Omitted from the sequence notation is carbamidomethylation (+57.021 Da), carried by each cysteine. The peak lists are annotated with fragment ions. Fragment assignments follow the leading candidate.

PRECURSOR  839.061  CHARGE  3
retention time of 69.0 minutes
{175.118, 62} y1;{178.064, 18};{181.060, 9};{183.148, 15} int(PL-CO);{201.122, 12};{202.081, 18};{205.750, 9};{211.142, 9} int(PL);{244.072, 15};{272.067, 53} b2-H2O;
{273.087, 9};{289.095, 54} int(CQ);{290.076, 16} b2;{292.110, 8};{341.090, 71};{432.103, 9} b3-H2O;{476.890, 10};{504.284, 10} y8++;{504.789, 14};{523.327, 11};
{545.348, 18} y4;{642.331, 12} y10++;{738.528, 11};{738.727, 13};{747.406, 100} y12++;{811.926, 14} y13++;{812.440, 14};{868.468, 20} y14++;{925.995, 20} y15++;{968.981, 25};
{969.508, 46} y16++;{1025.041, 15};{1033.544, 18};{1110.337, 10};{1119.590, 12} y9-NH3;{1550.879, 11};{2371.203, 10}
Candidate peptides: {"ECCQSN(deam)LEPLFEGYIETLRR": "80%", "ECCQSNLEPLFEGYIETLRR as its M+1 isotope": "10%"}
Either deamidation, or the instrument picked a heavier isotope.
Neutral mass: 2514.161 Da

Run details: Organism: Homo sapiens. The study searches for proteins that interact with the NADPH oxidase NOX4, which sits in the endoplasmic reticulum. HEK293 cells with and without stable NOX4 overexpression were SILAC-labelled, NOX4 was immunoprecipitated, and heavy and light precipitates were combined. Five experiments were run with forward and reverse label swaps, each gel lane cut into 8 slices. The sample: strain: HEK293; material: NOX4 co-immunoprecipitate from cell lysate; treatment: bait: anti-NOX4 antibody; mixed: NOX4 overexpressing versus control HEK293 cells; fraction: gel slice 01. Protein cleavage by trypsin. Tandem mass spectra were obtained by HCD.